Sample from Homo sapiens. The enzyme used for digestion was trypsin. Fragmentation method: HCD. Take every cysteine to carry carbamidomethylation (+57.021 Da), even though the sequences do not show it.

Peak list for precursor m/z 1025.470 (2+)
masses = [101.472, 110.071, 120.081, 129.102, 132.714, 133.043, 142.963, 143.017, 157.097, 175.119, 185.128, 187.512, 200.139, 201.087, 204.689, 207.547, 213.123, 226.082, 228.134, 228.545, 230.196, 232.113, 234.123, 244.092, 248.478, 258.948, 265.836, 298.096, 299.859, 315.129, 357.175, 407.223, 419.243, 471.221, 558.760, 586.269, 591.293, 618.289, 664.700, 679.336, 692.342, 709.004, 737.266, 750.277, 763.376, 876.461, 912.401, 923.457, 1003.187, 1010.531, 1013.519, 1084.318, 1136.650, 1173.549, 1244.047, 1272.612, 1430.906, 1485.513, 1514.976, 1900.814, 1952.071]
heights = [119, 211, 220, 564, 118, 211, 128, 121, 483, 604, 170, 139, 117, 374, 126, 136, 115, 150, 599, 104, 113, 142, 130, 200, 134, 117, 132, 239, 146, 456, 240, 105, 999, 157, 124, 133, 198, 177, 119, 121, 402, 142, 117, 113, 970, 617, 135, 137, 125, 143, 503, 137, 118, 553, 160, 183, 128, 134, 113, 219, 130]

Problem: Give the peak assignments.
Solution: 175.119 (y1) | 419.243 (y3) | 591.293 (y5) | 692.342 (y6) | 763.376 (y7) | 876.461 (y8) | 1013.519 (y9) | 1173.549 (y10) | 1272.612 (y11) | 157.097 (b1) | 228.134 (b2) | 357.175 (b3) | 471.221 (b4) | 618.289 (b5) | 129.102 (a1) | 200.139 (a2) | 185.128 (int LA) | 201.087 (int AE) | 226.082 (int EN-H2O) | 244.092 (int EN) | 298.096 (int CH) | 315.129 (int AEN) | 110.071 (immonium H) | 120.081 (immonium F) | 133.043 (immonium C(cam))

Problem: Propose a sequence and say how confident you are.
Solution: [Carbamyl]-LAENFCVCHLATGDMLR, probability 99%

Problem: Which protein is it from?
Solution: Adenylate kinase 2, mitochondrial (AK2, P54819), residues 35 to 51.

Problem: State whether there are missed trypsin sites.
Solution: There are none.

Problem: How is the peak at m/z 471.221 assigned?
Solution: The signal at m/z 471.221 is annotated b4: the first 4 residues (LAEN), charge 1+.

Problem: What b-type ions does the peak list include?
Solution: b1, b2, b3, b4 and b5.